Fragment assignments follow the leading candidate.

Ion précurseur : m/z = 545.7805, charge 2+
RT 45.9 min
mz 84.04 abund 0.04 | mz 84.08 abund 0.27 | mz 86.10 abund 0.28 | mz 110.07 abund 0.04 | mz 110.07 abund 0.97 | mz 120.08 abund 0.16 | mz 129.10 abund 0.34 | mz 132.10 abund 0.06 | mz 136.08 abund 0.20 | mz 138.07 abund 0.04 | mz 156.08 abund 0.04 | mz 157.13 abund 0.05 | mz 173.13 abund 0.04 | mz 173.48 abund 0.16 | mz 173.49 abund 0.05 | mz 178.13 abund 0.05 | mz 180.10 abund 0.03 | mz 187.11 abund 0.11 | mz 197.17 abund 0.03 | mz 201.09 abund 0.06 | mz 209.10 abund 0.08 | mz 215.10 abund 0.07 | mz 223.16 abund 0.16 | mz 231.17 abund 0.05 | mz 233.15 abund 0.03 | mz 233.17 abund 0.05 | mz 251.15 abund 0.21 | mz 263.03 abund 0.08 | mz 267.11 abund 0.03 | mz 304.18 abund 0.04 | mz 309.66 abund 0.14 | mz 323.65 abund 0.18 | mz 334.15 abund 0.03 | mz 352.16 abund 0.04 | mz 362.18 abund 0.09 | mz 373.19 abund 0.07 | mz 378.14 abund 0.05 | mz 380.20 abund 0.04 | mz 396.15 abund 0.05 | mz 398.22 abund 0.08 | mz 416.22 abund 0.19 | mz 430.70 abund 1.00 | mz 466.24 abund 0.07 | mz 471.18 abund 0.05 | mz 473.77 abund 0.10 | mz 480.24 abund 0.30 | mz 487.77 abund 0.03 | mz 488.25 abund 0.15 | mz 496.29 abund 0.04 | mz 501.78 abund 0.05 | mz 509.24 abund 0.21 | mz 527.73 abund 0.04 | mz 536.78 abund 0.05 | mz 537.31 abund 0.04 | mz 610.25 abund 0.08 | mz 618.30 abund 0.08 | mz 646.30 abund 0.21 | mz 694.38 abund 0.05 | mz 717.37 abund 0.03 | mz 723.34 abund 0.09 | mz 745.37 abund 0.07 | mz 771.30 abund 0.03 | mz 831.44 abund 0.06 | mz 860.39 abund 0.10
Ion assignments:
132.10: y1+ +L
231.17: y2+ +V
251.15: b2+ +HL
380.20: b3+ +E
509.24: b4+ +E
646.30: b5+ +H
323.65: b5++
745.37: b6+ +V
373.19: b6++
860.39: b7+ +D
430.70: b7++
480.24: b8++ +V
362.18: b3-H2O+
223.16: a2+
618.30: a5+
717.37: a6+
536.78: p-H2O++
187.11: internal VD-CO
215.10: internal VD
267.11: internal EH
352.16: internal HVD
378.14: internal EEH-H2O
396.15: internal EEH
84.04: Imm-E-H2O
86.10: Imm-L/I
110.07: Imm-H
Hits:
#1 HLEEHVDVL, probability 99%
Chemical formula: C48H75N13O16 | Calculated mass: 1089.5455 Da | Precursor error: +0.9 ppm | Explained intensity: 59% | Bond coverage: 7 of 8 | Organism: Homo sapiens

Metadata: The sample was taken from Homo sapiens. The study characterises the HLA class I immunopeptidome of an Ewing sarcoma cell line expressing HLA-A*02:01 to find presented epitopes of the tumour-associated antigen LOXHD1. Cells were analysed before and after interferon gamma exposure, and the eluted peptides were fractionated into pools before LC-MS. The experiment did not involve protease digestion of the sample. MS/MS on Orbitrap Fusion, fragmentation by HCD.